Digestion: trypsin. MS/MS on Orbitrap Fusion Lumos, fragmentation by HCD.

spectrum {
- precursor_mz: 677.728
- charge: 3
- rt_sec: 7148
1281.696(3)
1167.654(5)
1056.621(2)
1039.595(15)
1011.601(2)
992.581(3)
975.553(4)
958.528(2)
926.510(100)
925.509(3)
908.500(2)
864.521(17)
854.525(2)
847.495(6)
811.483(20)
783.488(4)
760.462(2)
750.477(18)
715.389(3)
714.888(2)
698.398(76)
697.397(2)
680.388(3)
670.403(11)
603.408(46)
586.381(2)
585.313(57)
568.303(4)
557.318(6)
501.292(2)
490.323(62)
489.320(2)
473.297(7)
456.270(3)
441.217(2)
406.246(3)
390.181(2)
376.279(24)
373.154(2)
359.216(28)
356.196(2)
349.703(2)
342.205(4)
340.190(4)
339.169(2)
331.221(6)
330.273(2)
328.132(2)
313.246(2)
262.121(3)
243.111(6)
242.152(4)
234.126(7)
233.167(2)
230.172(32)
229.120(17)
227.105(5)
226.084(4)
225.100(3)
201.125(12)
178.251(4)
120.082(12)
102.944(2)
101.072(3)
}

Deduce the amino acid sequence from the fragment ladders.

The precursor is at m/z 677.728, its charge is 3+, and its neutral mass is 2030.162 Da.

Series: y; read from: C-terminus; start: water plus a proton (19.018):
y1 376.279: +357.261 = K(+229.16)
y2 490.323: +114.044 = N
y3 603.408: +113.085 = L/I
y4 750.477: +147.069 = F
y5 864.521: +114.044 = N
y6 992.581: +128.060 = Q
From the end of the y ladder to the whole peptide (MH+): 1038.59 = a gap of unknown composition

b ladder, starting at 1.007 for a proton, read from the N-terminus:
b1 359.216: +358.209 = E with the terminal +229.16
b2 456.270: +97.054 = P
b3 585.313: +129.043 = E
b4 698.398: +113.085 = L/I
b5 811.483: +113.085 = L/I
b6 926.510: +115.027 = D
b7 1039.595: +113.085 = L/I
b8 1167.654: +128.059 = Q
b9 1281.696: +114.042 = N

The matched peptide reads [TMT6plex]-EPEIIDLQNFLNK[TMT6plex] and has a calculated mass of 2030.145 Da. Note that the steps do not separate L from I.

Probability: 99%
Assignments:
ion	m/z
imm(Q)	101.072
imm(F)	120.082
int(ID-CO)	201.125
int(PE)	227.105
int(ID)	229.120
whole tag	230.172
int(NF-CO)	234.126
int(LQ)	242.152
int(QN)	243.111
int(NF)	262.121
a1	331.221
int(PEI)	340.190
int(IID)	342.205
int(LQN)	356.196
b1	359.216
y1	376.279
int(QNF)	390.181
b2	456.270
y2-NH3	473.297
y2	490.323
a3	557.318
int(PEIID)	568.303
b3	585.313
y3-NH3	586.381
y3	603.408
a4	670.403
b4-H2O	680.388
b4	698.398
y4	750.477
a5	783.488
b5	811.483
y5-NH3	847.495
y5	864.521
b6-H2O	908.500
b6	926.510
y6-NH3	975.553
y6	992.581
a7	1011.601
b7	1039.595
b8	1167.654
b9	1281.696